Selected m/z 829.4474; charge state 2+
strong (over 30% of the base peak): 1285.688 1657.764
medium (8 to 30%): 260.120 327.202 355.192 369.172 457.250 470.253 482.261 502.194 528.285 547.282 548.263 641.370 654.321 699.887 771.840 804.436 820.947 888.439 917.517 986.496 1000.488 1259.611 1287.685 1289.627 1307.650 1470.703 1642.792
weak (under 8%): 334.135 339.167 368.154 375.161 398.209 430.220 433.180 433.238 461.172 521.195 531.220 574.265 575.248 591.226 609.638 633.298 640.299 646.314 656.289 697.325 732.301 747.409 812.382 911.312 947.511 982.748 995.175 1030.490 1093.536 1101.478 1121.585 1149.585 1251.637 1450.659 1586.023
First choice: SATIPGDVLYIAGQPR - secure, 99%
Molecular formula: C74H120N20O23; Precursor error: -2.0 ppm; Explained intensity: 39%; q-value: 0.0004; Protein match: Integrin alpha-1 (Itga1, Q3V3R4); Location: 442-457; Observed mass: 1656.880 Da; Cleavage: one end was not made by the enzyme
Matched peaks:
- 1285.688: y12
- 917.517: y8
- 804.436: y7
- 355.192: b4-H2O
- 528.285: y5
- 641.370: y6
- 482.261: internal-PGDVL
- 369.172: internal-PGDV
- 260.120: b3
- 699.887: y13 2+
- 820.947: precursor-NH3 2+
- 457.250: y4
- 470.253: b5

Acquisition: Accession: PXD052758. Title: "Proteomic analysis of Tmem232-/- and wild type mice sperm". The sample comes from Mus musculus. Sample details: material: sperm from caudal epididymis; time: 8 weeks old; multiplexed genotypes: Tmem232 knockout and wild type. The proteins underwent trypsin digestion. Instrument used: timsTOF Pro. Processing: isotope clusters collapsed and converted to charge 1; other peaks left as measured.